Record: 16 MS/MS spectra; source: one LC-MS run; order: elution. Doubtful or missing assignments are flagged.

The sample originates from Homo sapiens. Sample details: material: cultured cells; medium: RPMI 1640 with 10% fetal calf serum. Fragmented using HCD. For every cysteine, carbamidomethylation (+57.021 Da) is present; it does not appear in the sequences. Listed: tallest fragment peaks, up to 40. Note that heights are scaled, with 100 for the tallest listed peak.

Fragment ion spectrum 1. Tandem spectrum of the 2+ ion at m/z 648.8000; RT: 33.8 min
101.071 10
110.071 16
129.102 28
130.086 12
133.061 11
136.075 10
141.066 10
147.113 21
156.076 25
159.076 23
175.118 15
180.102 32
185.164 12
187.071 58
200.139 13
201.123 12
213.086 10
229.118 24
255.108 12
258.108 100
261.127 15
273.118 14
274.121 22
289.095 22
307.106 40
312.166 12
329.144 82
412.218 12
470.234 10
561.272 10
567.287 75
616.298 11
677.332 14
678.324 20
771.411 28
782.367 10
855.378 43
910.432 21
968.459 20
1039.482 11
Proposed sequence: DAAAICQPSAGVH [highly likely]
Calculated monoisotopic mass: 1295.5928 Da
What each peak is:
258.11: b(3)
329.14: b(4)
567.29: y(6)
187.07: b(2)
855.38: y(8)
156.08: y(1)
159.08: a(2)
289.10: internal CQ
274.12: internal IC
678.32: y(7)-NH3
968.46: y(9)
110.07: imm. H
677.33: y(7)-H2O
412.22: internal PSAGV
312.17: y(3)
101.07: imm. Q
470.23: y(5)

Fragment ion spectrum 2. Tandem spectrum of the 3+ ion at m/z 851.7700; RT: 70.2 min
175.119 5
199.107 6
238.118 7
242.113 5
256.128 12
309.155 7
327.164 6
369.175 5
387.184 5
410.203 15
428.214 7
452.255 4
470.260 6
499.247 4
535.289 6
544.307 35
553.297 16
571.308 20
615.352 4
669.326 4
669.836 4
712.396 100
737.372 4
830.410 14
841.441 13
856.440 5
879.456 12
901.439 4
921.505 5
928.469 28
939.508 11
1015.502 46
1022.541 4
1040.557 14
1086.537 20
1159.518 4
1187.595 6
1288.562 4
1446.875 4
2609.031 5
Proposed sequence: LAPTSTPASITPASATASSEPAPASAAK [highly likely]
Calculated monoisotopic mass: 2552.2970 Da
What each peak is:
712.40: y(8)
1015.50: y(11)
544.31: y(6)
928.47: y(10)
571.31: b(6)
1086.54: y(12)
553.30: b(6)-H2O
1040.56: b(11)
841.44: y(9)
256.13: internal PAS
939.51: b(10)
238.12: internal PAS-H2O
428.21: internal PASAT
470.26: b(5)
199.11: internal PT
1187.60: y(13)
327.16: internal PASA
387.18: internal PTST
921.51: b(10)-H2O
1022.54: b(11)-H2O
499.25: y(11)-H2O^2

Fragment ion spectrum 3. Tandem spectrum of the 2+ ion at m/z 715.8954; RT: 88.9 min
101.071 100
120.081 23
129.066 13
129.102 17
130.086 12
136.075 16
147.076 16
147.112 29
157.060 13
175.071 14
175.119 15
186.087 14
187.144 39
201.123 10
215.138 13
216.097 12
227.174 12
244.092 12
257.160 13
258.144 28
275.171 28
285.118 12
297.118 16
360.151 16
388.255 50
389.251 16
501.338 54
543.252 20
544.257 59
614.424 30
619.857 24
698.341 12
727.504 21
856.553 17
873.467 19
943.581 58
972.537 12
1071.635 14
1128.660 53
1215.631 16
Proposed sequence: SSQGQSELILLQK [almost certain]
Calculated monoisotopic mass: 1429.7777 Da
What each peak is:
101.07: imm. Q
943.58: y(8)
501.34: y(4)
1128.66: y(10)
388.26: y(3)
614.42: y(5)
147.11: y(1)
275.17: y(2)
258.14: y(2)-NH3
619.86: y(11)-H2O^2
727.50: y(6)
129.10: y(1)-H2O
856.55: y(7)
360.15: b(4)
147.08: a(2)
1071.64: y(9)
175.07: b(2)
186.09: internal QG
157.06: b(2)-H2O
257.16: y(2)-H2O
285.12: b(3)-H2O
216.10: internal SQ
227.17: internal LI
130.09: y(1)-NH3

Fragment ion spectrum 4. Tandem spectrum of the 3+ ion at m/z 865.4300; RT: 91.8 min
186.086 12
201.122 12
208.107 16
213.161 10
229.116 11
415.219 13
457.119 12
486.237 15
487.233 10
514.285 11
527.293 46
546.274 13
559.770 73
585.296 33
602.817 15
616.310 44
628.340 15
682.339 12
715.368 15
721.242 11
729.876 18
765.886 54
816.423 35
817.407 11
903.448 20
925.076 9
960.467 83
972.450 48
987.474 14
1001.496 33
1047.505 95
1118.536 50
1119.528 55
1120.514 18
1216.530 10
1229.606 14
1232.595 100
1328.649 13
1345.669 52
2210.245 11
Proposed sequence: QPPTAAHTANFLLNASGSTSTPAPSR [highly likely]
Calculated monoisotopic mass: 2593.2885 Da
What each peak is:
1232.60: y(13)
1047.51: y(11)
960.47: y(10)
559.77: y(12)^2
1119.53: b(11)-NH3
765.89: b(15)-NH3^2
1345.67: y(14)
1118.54: y(12)
972.45: b(10)-NH3
527.29: y(5)
616.31: b(12)-H2O^2
816.42: y(8)
903.45: y(9)
729.88: y(15)^2
208.11: b(2)-H2O
715.37: y(7)
628.34: y(6)
486.24: b(10)-H2O^2
1328.65: y(14)-NH3
186.09: internal AN

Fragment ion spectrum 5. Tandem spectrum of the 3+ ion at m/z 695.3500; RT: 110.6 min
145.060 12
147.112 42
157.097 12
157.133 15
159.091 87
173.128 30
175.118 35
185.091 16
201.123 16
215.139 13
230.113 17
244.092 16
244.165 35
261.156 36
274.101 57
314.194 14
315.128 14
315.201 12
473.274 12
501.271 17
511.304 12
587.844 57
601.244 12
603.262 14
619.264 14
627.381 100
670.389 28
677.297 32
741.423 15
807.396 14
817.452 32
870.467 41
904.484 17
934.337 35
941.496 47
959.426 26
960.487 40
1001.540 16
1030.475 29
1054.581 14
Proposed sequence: SGEVTEINEALAENPGLVNK [highly likely]
Calculated monoisotopic mass: 2083.0433 Da
What each peak is:
627.38: y(6)
274.10: b(3)
941.50: y(9)
147.11: y(1)
870.47: y(8)
261.16: y(2)
173.13: internal VT-CO
1030.48: b(10)
959.43: b(9)
244.09: internal NE
201.12: internal VT
741.42: y(7)
1054.58: y(10)
314.19: y(6)^2
315.13: internal NEA
603.26: b(6)
145.06: b(2)

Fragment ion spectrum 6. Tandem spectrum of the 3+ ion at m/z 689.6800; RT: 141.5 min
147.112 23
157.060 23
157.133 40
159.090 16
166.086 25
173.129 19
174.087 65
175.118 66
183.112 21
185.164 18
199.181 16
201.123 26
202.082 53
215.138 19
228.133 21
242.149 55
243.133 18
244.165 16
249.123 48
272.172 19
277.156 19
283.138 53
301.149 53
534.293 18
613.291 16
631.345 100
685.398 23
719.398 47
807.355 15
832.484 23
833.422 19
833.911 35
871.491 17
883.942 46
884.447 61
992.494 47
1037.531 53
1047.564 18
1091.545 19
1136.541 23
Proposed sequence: NSVTFVAEQVSHHPPISAF [highly likely]
Calculated monoisotopic mass: 2066.0221 Da
What each peak is:
631.35: y(6)
174.09: a(2)
884.45: y(16)^2 M+1
301.15: b(3)
283.14: b(3)-H2O
202.08: b(2)
992.49: y(9)
883.94: y(16)^2
166.09: y(1)
833.42: y(15)^2
534.29: y(5)

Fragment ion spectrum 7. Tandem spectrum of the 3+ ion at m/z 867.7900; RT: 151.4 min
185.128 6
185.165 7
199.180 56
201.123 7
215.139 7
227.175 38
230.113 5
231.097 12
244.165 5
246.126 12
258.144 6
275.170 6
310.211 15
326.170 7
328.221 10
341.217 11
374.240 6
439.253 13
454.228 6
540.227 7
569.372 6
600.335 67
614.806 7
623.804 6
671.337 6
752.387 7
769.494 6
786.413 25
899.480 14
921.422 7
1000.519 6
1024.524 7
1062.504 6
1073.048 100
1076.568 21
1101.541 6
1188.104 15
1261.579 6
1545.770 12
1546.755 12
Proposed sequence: ILTEPPTEDHLLQNTLWPEVQK [highly likely]
Calculated monoisotopic mass: 2600.3486 Da
What each peak is:
1073.05: y(18)^2
600.34: y(5)
199.18: a(2)
227.18: b(2)
786.41: y(6)
310.21: b(3)-H2O
1188.10: y(20)^2
899.48: b(16)-H2O^2
439.25: b(4)-H2O
231.10: internal TE
328.22: b(3)
215.14: internal LT
1024.52: y(17)^2
540.23: internal PPTED
614.81: b(11)-H2O^2
326.17: internal PEV
374.24: y(3)
454.23: internal PEVQ
275.17: y(2)
258.14: y(2)-NH3

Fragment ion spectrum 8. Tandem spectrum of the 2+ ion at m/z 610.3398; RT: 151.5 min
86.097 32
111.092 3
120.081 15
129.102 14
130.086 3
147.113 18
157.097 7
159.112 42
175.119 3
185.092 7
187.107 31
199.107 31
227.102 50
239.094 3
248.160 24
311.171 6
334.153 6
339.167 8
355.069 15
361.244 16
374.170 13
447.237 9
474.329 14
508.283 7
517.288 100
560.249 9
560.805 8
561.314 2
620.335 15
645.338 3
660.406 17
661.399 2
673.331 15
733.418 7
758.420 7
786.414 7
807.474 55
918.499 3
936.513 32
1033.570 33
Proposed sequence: VSPEFWLLTK [almost certain]
Calculated monoisotopic mass: 1218.6649 Da
What each peak is:
517.29: y(8)^2
807.47: y(6)
227.10: internal PE
159.11: a(2)
1033.57: y(8)
86.10: imm. L/I
936.51: y(7)
199.11: internal PE-CO
187.11: b(2)
248.16: y(2)
147.11: y(1)
660.41: y(5)
361.24: y(3)
673.33: internal PEFWL
120.08: imm. F
474.33: y(4)
129.10: y(1)-H2O
374.17: internal PEF
560.25: internal PEFW
447.24: internal FWL
560.81: y(9)^2
157.10: internal SP-CO
786.41: internal PEFWLL
508.28: y(8)-H2O^2
185.09: internal SP
334.15: internal FW
130.09: y(1)-NH3
918.50: y(7)-H2O

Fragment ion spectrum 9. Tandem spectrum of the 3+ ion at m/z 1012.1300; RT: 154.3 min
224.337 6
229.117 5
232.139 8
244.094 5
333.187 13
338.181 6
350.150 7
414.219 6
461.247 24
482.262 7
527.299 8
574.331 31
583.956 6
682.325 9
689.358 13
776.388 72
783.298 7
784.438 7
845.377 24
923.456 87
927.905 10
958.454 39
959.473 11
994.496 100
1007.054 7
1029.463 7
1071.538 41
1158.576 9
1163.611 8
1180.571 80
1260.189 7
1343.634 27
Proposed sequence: SLHATGDYLLSSSDDQ[Deamidated]YWAFSDIQTGR [about even] or SLHATGDYLLSSSDDQYWAFSDIQTGR with an M+1 precursor [about even]
What each peak is under the best match:
994.50: y(9)
923.46: y(8)
1180.57: y(10)
776.39: y(7)
1071.54: b(10)
958.45: b(9)
574.33: y(5)
1343.63: y(11)
845.38: b(8)
461.25: y(4)
333.19: y(3)
689.36: y(6)
927.91: b(17)^2
1158.58: b(11)
232.14: y(2)
350.15: internal YW
338.18: b(3)
229.12: internal DI

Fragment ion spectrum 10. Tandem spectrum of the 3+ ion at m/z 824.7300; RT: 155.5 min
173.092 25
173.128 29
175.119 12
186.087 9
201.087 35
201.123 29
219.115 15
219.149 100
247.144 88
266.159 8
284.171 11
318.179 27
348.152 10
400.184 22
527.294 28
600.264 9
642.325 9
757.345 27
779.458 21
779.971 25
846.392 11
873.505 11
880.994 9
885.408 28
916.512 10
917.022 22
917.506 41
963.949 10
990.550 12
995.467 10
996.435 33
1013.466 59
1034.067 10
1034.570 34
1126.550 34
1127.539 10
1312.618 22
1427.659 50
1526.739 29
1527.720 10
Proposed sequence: VFAEVN[Deamidated]ADVVDWIQQDDGSVHK [more likely than not] or VFAEVNADVVDWIQQDDGSVHK with an M+1 precursor [less likely]
What each peak is under the best match:
219.15: a(2)
247.14: b(2)
1013.47: y(9)
1427.66: y(12)
201.09: internal AE
1126.55: y(10)
996.44: y(9)-NH3
1526.74: y(13)
527.29: y(5)
885.41: y(8)
757.35: y(7)
318.18: b(3)
173.09: internal AE-CO
1312.62: y(11)
219.12: internal FA
284.17: y(2)
995.47: y(9)-H2O
963.95: y(17)^2
642.33: y(6)
266.16: y(2)-H2O

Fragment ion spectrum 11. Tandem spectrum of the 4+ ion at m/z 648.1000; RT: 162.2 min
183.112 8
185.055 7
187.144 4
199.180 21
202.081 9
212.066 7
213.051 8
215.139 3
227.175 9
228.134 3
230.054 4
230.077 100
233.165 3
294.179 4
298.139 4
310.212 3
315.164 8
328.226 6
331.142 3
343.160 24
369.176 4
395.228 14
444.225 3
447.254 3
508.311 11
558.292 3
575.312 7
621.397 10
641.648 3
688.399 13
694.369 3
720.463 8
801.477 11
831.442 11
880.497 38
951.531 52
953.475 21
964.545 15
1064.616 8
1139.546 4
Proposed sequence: [Acetyl]-NRIFGPIWNRDNIACVILTFK [highly likely]
Calculated monoisotopic mass: 2588.3686 Da
What each peak is:
951.53: y(8)
880.50: y(7)
343.16: internal DNI
395.23: y(3)
508.31: y(4)
621.40: y(5)
720.46: y(6)
1064.62: y(9)
294.18: y(2)
444.23: internal IACV
331.14: internal ACV
Likely interfering peptide: IITITGTQDQIQNAQYLLQNSVK [z=4] - b(2) 227.18, y(4) 447.25, y(5) 575.31, y(6) 688.40, y(7) 801.48, y(8) 964.55

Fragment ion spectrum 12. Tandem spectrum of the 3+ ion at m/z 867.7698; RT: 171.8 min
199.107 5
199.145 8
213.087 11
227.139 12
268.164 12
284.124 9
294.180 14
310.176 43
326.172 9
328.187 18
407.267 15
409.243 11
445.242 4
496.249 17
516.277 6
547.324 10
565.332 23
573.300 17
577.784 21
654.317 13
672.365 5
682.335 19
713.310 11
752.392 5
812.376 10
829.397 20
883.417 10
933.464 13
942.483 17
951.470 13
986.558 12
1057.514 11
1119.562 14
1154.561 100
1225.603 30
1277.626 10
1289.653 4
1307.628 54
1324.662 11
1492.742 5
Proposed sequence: SAPPVLPADSSSPAVAPDLFWGTYR [highly likely]
Calculated monoisotopic mass: 2600.2911 Da
What each peak is:
1154.56: y(9)
1307.63: y(11)-NH3
1225.60: y(10)
565.33: b(6)
577.78: y(9)^2
829.40: y(6)
682.34: y(5)
942.48: y(7)
496.25: y(4)
407.27: internal PPVL
294.18: internal PPV
654.32: y(11)-NH3^2
268.16: internal PAV
1324.66: y(11)
213.09: internal PD
1057.51: y(8)
547.32: b(6)-H2O
812.38: y(6)-NH3
1277.63: b(14)
326.17: internal PDL
284.12: internal PAD
1492.74: y(13)

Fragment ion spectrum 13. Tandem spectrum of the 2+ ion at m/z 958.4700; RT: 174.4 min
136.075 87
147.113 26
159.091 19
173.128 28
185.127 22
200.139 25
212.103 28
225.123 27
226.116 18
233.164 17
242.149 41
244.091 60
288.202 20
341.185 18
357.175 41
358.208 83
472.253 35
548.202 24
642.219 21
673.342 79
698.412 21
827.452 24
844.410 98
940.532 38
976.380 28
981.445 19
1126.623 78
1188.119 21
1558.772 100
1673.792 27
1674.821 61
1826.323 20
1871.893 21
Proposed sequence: IQDPDGYWIEILNPNK with an M+1 precursor [highly likely]
Calculated monoisotopic mass: 1913.9523 Da
What each peak is:
1558.77: y(13)
136.08: imm. Y
358.21: y(3)
1126.62: y(9)
244.09: internal QD
242.15: b(2)
357.18: b(3)
940.53: y(8)
472.25: y(4)
212.10: internal NP
1673.79: y(14)
225.12: b(2)-NH3
147.11: y(1)
827.45: y(7)
698.41: y(6)
159.09: imm. W
341.19: y(3)-NH3

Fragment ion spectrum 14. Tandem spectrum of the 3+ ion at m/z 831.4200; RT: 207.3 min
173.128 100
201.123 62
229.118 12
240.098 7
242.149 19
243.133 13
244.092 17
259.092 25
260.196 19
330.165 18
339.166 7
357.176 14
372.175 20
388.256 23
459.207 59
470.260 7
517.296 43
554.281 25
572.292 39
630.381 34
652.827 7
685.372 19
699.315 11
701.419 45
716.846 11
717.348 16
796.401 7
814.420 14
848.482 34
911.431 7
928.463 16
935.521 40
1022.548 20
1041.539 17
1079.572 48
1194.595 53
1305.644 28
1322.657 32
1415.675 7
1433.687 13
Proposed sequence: TVEEIIENLQQDGSSFALEQLK with an M+1 precursor [more likely than not] or TVEEIIENLQ[Deamidated]QDGSSFALEQLK [less likely]
What each peak is under the best match:
173.13: a(2)
201.12: b(2)
459.21: b(4)
1194.60: y(11)
1079.57: y(10)
701.42: y(6)
517.30: y(4)
935.52: y(8)
572.29: b(5)
848.48: y(7)
630.38: y(5)
1322.66: y(12)
554.28: b(5)-H2O
259.09: internal EE
388.26: y(3)
1022.55: y(9)
372.18: internal EEI
242.15: internal LQ
685.37: b(6)
260.20: y(2)
330.17: b(3)
1041.54: b(9)
244.09: internal EN
717.35: y(13)-NH3^2
928.46: b(8)
357.18: internal IEN
814.42: b(7)
243.13: internal EI
1433.69: y(13)-NH3
229.12: internal VE
652.83: y(12)-H2O^2
339.17: internal IEN-H2O
911.43: b(8)-NH3
796.40: b(7)-H2O
470.26: internal IIEN

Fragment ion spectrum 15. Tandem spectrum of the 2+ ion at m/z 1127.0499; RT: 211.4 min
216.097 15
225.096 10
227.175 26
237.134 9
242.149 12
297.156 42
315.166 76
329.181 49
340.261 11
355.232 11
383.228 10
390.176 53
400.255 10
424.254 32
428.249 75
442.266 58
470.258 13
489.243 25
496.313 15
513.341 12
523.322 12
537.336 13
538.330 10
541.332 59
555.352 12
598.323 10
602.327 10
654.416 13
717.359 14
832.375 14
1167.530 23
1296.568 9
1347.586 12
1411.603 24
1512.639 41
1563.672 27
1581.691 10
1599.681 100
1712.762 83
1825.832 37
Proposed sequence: VSQLLLSTDESTFDDIVHSF [almost certain]
Calculated monoisotopic mass: 2252.0849 Da
What each peak is:
1599.68: y(14)
1712.76: y(15)
315.17: b(3)
428.25: b(4)
541.33: b(5)
442.27: internal SQLL
390.18: y(3)
329.18: internal SQL
297.16: b(3)-H2O
1512.64: y(13)
1825.83: y(16)
227.18: internal LL
489.24: y(4)
1411.60: y(12)
1167.53: y(10)
216.10: internal SQ
717.36: y(6)
832.38: y(7)
654.42: b(6)
523.32: b(5)-H2O
513.34: a(5)
242.15: internal QL
340.26: internal LLL
355.23: internal QLL
400.26: a(4)
602.33: y(5)
225.10: internal HS
1296.57: y(11)
237.13: internal VH

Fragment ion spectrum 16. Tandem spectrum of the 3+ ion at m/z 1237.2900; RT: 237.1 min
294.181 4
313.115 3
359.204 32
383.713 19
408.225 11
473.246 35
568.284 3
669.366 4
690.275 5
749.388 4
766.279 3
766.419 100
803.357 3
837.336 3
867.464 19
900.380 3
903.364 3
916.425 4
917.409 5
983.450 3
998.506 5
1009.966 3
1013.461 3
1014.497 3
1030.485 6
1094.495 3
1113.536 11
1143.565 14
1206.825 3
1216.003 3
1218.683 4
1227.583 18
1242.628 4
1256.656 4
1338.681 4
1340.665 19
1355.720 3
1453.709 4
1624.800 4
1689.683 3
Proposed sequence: ILNPDNSFEILVDQSVVNSGNLLNDMTPPVNPSR with an M+1 precursor [highly likely]
Calculated monoisotopic mass: 3707.8465 Da
What each peak is:
766.42: y(7)
473.25: y(4)
359.20: y(3)
383.71: y(7)^2
867.46: y(8)
1340.67: y(12)
1227.58: y(11)
1143.57: b(10)
1113.54: y(10)
408.23: internal PPVN
1030.49: b(9)
998.51: y(9)
690.28: internal PDNSFE
294.18: internal PPV
669.37: y(6)
1256.66: b(11)
749.39: y(7)-NH3
1338.68: b(12)-NH3
1624.80: y(15)
1453.71: b(13)-NH3
1355.72: b(12)
1013.46: b(9)-NH3